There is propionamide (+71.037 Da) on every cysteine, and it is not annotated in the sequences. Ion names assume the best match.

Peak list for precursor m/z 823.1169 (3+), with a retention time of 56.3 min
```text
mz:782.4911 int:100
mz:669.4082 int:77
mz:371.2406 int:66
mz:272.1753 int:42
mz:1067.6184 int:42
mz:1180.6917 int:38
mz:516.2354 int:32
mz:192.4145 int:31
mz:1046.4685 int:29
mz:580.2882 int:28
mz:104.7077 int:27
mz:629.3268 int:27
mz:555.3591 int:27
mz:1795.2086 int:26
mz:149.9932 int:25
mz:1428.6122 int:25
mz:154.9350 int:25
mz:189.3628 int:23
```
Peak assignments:
* 272.1753 = y(2) +PR
* 371.2406 = y(3) +V
* 555.3591 = y(5) +IA
* 669.4082 = y(6) +N
* 782.4911 = y(7) +I
* 1067.6184 = y(10) +DAV
* 1180.6917 = y(11) +L
* 516.2354 = b(5)
* 1046.4685 = b(10)
Candidate peptides:
1) ALDDTLQTMGIQLDAVINIAVPR: very likely
Precursor error: +5.5 ppm
Matched intensity: 66%
Bonds covered: 9 of 22
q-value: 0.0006
Protein match: Adenylate kinase (adk, A0A1M6DJV5)
Precursor neutral mass: 2466.329 Da
Termini: one end was not made by the enzyme
Residues the ladder does not order: A1-T5, L6-G10, I11-Q12, D14-V16, I19-A20, P22-R23

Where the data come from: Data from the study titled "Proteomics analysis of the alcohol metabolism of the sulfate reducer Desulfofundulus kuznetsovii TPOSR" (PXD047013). Organism: Desulfofundulus sp. TPOSR. Conditions of this sample: strain: TPOSR (DSM 110707); genome: GCF_011393055.1; material: cells; treatment: lactate (20 mM) as electron donor; time: mid-exponential phase. Protein cleavage by trypsin. Spectra from Orbitrap Exploris 480, fragmentation method HCD.